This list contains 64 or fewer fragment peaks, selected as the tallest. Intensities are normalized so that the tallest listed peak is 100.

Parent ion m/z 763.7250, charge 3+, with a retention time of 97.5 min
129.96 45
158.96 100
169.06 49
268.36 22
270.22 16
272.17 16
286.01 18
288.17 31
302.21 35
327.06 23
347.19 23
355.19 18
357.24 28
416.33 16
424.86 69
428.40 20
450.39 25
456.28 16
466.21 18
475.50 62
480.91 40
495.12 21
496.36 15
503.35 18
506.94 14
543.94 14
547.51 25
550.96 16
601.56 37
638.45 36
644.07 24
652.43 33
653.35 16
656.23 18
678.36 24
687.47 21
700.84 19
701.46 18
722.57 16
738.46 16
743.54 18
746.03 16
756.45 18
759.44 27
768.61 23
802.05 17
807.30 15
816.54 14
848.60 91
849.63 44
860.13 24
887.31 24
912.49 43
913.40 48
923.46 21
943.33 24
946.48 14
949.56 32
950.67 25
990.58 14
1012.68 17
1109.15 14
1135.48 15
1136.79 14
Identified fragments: 158.96 is imm. W; 272.17 is b3; 347.19 is y3; 357.24 is a4; 424.86 is y7(2+); 475.50 is y8(2+); 638.45 is y5; 652.43 is y11(2+); 687.47 is b7; 802.05 is y14(2+); 848.60 is y7; 849.63 is y7 iso1; 949.56 is y8; 1012.68 is b19-18(2+)
Suggested sequence: VGDINGMLGEPAWTPIQYVTK
Confidence: probable, 90%
Mods: none
Calculated mass: 2288.1511 Da
Mass error: +0.9 ppm
Explained intensity: 35%
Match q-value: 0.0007
Source protein: Trehalose-6-phosphate synthase (otsA, A0A1S1P7S5)
Protein positions: 322-342
Measured neutral mass: 2288.153 Da

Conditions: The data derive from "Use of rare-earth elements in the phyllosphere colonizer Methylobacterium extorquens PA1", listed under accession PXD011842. The origin of the sample is Methylorubrum extorquens PA1. Digestion protease: trypsin. The spectra come from Orbitrap Fusion, and fragmentation was by HCD. Low-resolution MS/MS; allow 0.5 m/z on fragment masses.